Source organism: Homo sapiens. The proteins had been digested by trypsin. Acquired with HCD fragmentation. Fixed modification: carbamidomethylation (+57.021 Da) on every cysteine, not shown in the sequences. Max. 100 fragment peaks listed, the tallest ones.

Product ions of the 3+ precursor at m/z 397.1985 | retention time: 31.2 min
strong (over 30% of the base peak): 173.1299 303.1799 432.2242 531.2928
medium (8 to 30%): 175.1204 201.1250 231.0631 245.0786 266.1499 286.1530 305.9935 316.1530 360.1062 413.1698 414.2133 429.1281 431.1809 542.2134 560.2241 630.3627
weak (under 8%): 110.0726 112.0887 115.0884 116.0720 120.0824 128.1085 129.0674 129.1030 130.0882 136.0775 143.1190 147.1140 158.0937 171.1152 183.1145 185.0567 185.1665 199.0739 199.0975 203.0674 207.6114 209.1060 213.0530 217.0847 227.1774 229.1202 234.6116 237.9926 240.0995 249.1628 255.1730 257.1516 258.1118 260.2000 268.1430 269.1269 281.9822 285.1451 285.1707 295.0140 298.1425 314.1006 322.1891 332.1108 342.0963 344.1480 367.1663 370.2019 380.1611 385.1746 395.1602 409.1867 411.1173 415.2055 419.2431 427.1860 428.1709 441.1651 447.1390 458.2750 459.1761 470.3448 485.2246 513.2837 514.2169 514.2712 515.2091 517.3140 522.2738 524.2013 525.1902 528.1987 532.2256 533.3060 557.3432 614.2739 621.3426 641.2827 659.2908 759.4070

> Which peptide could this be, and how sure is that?
SIDDEVVEQR, probability 0.99

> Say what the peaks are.
ion	m/z
y4	531.2928
y3	432.2242
y2	303.1799
a2	173.1299
internal DDE	360.1062
b2	201.1250
y1	175.1204
y3-H2O	414.2133
internal DD	231.0631
b4	431.1809
b5	560.2241
b5-H2O	542.2134
b4-H2O	413.1698
y2-NH3	286.1530
y5	630.3627
b3	316.1530
y4²⁺	266.1499
internal DE	245.0786
internal DDEV	459.1761
internal ID	229.1202
internal DD-CO	203.0674
internal IDD	344.1480
internal DDE-H2O	342.0963
y1-NH3	158.0937
b2-H2O	183.1145
a5	532.2256
internal EQ-H2O	240.0995
y6	759.4070
b3-H2O	298.1425
b6	659.2908
y4-H2O	513.2837
y4-NH3	514.2712
b6-H2O	641.2827
internal DE-CO	217.0847
y2-H2O	285.1707
imm(R-NH3)	112.0887
y3-H2O²⁺	207.6114
internal EQ	258.1118